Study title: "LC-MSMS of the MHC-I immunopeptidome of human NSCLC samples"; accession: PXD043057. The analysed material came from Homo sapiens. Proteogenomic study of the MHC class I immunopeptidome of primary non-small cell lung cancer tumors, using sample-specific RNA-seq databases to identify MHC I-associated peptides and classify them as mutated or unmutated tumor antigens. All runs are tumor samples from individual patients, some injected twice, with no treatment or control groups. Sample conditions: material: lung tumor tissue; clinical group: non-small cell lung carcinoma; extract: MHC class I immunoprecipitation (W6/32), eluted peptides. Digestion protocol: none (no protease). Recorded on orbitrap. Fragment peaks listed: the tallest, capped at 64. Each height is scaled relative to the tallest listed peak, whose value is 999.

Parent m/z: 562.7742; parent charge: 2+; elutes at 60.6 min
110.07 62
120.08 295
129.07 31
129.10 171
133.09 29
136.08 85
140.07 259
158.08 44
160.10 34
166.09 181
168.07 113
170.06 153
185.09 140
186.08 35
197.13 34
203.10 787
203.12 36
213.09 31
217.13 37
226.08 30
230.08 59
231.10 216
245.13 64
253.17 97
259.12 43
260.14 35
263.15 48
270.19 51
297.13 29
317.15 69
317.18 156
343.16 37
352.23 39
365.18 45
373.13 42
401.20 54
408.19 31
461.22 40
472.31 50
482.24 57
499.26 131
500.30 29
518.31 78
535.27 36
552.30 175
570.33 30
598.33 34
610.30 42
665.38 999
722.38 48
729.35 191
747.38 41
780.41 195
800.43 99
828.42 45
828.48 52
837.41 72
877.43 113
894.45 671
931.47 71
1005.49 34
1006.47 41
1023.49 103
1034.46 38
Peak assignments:
ion	m/z
y5	665.38
a2	203.10
y7	894.45
immonium F	120.08
b2	231.10
y6	780.41
b6	729.35
y1	166.09
y4	552.30
internal NDIR	499.26
y7-17	877.43
y8	1023.49
a7	800.43
a3	317.15
internal ND	230.08
internal IR	270.19
b6(2+)	365.18
b7	828.42
y8-17	1006.47
internal NDI	343.16
y4-17	535.27
y8-18	1005.49
b2-18	213.09
internal IRVM	500.30
y2	297.13
Leading candidate: TENDIRVMF, probability 99%
Modified residues: none | Molecular formula: C48H77N13O16S | Theoretical neutral mass: 1123.5332 Da | Intensity explained: 65% | Cleavages seen: 8 of 8 | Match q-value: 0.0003 | Species: Homo sapiens | Precursor neutral mass: 1123.534 Da